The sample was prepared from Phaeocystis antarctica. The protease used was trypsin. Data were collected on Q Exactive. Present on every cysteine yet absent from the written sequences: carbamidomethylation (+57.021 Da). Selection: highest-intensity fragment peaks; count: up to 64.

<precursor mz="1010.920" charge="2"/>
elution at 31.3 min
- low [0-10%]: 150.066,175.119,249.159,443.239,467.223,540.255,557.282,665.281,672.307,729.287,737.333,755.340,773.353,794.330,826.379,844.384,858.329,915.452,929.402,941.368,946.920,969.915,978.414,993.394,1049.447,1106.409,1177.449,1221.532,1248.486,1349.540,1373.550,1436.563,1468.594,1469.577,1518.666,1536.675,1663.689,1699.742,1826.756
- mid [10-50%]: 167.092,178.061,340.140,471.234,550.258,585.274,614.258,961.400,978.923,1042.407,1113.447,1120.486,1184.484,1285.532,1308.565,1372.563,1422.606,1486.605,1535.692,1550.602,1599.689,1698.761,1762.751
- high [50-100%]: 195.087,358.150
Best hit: GHYLNSTAATM(ox)EDM(ox)YER [firm]
Modifications: oxidation on M11 and oxidation on M14; Formula: C83H125N23O32S2; Theoretical neutral mass: 2019.8302 Da; Matched intensity: 75%; Bonds covered: 13 of 16; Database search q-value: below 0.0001; Protein match: Ribulose bisphosphate carboxylase large chain (rbcL, G9FID8); Position in protein: 241-257; Species: Phaeocystis antarctica; Precursor neutral mass: 2019.825 Da; Order not shown by the fragments: G1-H2, T10-M11, Y15-E16
Peak annotations: {"358.150": "b3", "195.087": "b2", "1486.605": "y13-CH4SO", "1599.689": "y14-CH4SO", "1762.751": "y15-CH4SO", "1372.563": "y12-CH4SO", "471.234": "b4", "550.258": "y4-CH4SO", "167.092": "a2", "1113.447": "y9-CH4SO", "1550.602": "y13", "585.274": "b5", "1184.484": "y10-CH4SO", "978.923": "prec-CH4SO++", "1042.407": "y8-CH4SO", "340.140": "b3-H2O", "614.258": "y4", "1285.532": "y11-CH4SO", "1663.689": "y14", "1436.563": "y12", "175.119": "y1", "1248.486": "y10", "1826.756": "y15", "1177.449": "y9", "1349.540": "y11", "672.307": "b6", "941.368": "y7-CH4SO", "1106.409": "y8", "443.239": "a4", "844.384": "b8", "773.353": "b7", "755.340": "b7-H2O", "467.223": "y3", "557.282": "a5", "729.287": "y5", "826.379": "b8-H2O", "794.330": "y6-CH4SO", "858.329": "y6"}